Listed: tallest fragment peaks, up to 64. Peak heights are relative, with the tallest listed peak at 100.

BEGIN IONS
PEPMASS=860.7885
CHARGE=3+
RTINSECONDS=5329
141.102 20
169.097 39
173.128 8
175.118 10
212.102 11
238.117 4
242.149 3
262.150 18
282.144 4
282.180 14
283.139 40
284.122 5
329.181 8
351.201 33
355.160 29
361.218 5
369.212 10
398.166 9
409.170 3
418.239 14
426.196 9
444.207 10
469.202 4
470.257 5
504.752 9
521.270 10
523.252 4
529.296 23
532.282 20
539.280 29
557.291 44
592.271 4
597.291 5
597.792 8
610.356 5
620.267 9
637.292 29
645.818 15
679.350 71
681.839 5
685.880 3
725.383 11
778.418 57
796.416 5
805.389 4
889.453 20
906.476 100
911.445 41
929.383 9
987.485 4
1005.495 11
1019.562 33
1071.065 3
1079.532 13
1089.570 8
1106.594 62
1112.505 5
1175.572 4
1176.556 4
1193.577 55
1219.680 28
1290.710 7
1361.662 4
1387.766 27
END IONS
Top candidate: SPTTGLPAADPANPALSIQVFNGVSR (confidence 0.98)
Molecular formula: C113H182N32O37
Precursor error: +3.6 ppm
Matched intensity: 83%
Precursor neutral mass: 2579.344 Da
Matched peaks:
- 175.118: y1
- 262.150: y2
- 361.218: y3
- 418.239: y4
- 532.282: y5
- 679.350: y6
- 778.418: y7
- 906.476: y8
- 1019.562: y9
- 1106.594: y10
- 1219.680: y11
- 1290.710: y12
- 1387.766: y13
- 444.207: b5
- 557.291: b6
- 725.383: b8
- 796.416: b9
- 911.445: b10
- 1079.532: b12
- 1193.577: b13
- 1361.662: b15
- 889.453: y8-17
- 1089.570: y10-17
- 426.196: b5-18
- 539.280: b6-18
- 1175.572: b13-18
- 1176.556: b13-17
- 529.296: a6
- 141.102: internal-PA-28
- 169.097: internal-PA
- 212.102: internal-NP
- 242.149: internal-IQ
- 282.180: internal-LPA
- 283.139: internal-PAN
- 284.122: internal-ADP
- 329.181: internal-SIQ
- 355.160: internal-PAAD
- 369.212: internal-TGLP
- 398.166: internal-DPAN
- 470.257: internal-PTTGL
- 523.252: internal-PAADPA
- 610.356: internal-PALSIQ

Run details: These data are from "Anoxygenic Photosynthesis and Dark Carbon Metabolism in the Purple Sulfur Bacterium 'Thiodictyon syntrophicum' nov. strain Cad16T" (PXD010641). The sample is from Candidatus Thiodictyon syntrophicum str. Cad16. Sample conditions: strain: Cad16T; genome: GCA_002813775.1; material: cells from in situ dialysis bag culture; medium: autotrophic Pfennig's medium II; setting: Lake Cadagno chemocline, in situ. The digestion used trypsin. Recorded with HCD fragmentation (instrument: Q Exactive).